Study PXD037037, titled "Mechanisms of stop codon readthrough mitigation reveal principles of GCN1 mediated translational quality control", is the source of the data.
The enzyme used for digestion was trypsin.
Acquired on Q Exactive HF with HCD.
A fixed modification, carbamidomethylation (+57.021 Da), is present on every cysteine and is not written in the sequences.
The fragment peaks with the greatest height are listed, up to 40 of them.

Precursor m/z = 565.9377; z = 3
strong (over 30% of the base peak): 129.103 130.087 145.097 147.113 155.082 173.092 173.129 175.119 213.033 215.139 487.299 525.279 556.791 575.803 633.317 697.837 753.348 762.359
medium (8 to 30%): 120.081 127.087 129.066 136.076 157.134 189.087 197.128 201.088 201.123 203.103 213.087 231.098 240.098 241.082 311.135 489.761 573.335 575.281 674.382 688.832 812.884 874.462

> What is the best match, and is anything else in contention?
ATEEDTAGRYDQALR
Match confidence: 99%

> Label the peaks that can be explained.
129.066 internal-AG, 136.076 immonium Y, 145.097 a2, 155.082 b2-H2O, 173.092 b2, 175.119 y1, 203.103 internal-TE-CO, 213.087 internal-TE-H2O, 231.098 internal-TE, 487.299 y4, 489.761 y8++, 525.279 y9++, 575.803 y10++, 633.317 y11++, 688.832 y12-H2O++, 697.837 y12++, 753.348 y13-H2O++, 762.359 y13++, 812.884 y14++

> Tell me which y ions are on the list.
y1, y4, y8, y9, y10, y11, y12, y13 and y14.

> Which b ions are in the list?
b2.